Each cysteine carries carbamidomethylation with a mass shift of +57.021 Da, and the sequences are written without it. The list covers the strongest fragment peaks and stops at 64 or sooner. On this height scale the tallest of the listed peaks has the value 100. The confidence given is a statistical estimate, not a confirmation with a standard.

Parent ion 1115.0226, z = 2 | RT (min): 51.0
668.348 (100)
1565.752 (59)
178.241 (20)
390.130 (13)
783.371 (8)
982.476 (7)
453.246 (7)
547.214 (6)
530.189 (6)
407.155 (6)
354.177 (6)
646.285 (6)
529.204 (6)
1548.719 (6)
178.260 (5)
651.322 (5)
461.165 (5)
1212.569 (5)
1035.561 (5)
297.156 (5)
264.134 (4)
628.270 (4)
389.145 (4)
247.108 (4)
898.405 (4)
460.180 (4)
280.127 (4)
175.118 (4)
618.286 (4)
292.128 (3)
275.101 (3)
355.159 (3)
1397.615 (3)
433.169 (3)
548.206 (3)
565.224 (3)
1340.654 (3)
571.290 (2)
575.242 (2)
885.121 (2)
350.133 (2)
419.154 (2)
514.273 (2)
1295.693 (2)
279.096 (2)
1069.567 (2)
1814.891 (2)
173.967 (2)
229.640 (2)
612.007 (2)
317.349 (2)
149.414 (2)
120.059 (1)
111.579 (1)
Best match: QYDASVPAGQVMAQDPGPNQR, near certain
Elemental formula: C93H145N29O33S; Calculated mass: 2228.0280 Da; Error: +1.2 ppm; Bond coverage: 12 of 20; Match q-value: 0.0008
Fragment assignments:
668.348 (100) "y6+"
1565.752 (59) "y15+"
178.241 (20) "?"
390.130 (13) "b3-NH3+"
783.371 (8) "y7+"
982.476 (7) "y9+"
453.246 (7) "PAGQV internal"
547.214 (6) "b5-H2O+"
530.189 (6) "?"
407.155 (6) "b3+"
354.177 (6) "PAGQ internal"
646.285 (6) "b6-H2O+"
529.204 (6) "?"
1548.719 (6) "y15-NH3+"
178.260 (5) "?"
651.322 (5) "y6-NH3+"
461.165 (5) "b4-NH3+"
1212.569 (5) "y11+"
1035.561 (5) "?"
297.156 (5) "?"
264.134 (4) "a2+"
628.270 (4) "?"
389.145 (4) "b3-H2O+"
247.108 (4) "?"
898.405 (4) "?"
460.180 (4) "b4-H2O+"
280.127 (4) "?"
175.118 (4) "y1+"
618.286 (4) "?"
292.128 (3) "b2+"
275.101 (3) "b2-NH3+"
355.159 (3) "?"
1397.615 (3) "?"
433.169 (3) "?"
548.206 (3) "b5-NH3+"
565.224 (3) "b5+"
1340.654 (3) "y12+"
571.290 (2) "y5+"
575.242 (2) "?"
885.121 (2) "?"
350.133 (2) "YDA internal"
419.154 (2) "?"
514.273 (2) "y4+"
1295.693 (2) "?"
279.096 (2) "YD internal"
1069.567 (2) "?"
1814.891 (2) "?"
173.967 (2) "?"
229.640 (2) "?"
612.007 (2) "?"
317.349 (2) "?"
149.414 (2) "?"
120.059 (1) "?"
111.579 (1) "?"

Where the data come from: Organism(s): Moorella thermoacetica ATCC 39073. Recorded for this sample: strain: ATCC 39073. Protein cleavage by trypsin. The measurements used Orbitrap Fusion Lumos as the mass spectrometer and HCD for fragmentation.